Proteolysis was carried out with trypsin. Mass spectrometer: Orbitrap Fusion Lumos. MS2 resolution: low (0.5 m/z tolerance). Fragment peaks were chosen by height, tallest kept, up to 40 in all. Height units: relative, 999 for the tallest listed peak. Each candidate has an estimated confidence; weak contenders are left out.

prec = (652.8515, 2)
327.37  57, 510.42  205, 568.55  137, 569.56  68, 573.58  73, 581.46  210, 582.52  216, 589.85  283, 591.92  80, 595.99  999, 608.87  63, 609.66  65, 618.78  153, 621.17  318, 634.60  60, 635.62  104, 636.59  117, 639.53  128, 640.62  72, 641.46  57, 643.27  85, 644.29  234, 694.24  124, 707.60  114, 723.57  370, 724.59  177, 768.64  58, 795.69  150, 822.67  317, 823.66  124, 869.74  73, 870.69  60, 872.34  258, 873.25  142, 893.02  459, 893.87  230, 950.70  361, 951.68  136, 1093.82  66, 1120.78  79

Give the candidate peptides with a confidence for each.
- ALGIQVAAAGYDR (confidence 99%)

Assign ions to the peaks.
327.37  a4
510.42  y4
581.46  y5
582.52  b6
634.60  y6-H2O
635.62  b7-H2O
636.59  b7-NH3
644.29  prec-H2O++
707.60  b8-NH3
723.57  y7
795.69  b9
822.67  y8
823.66  y8 iso1
950.70  y9
951.68  y9 iso1
1120.78  y11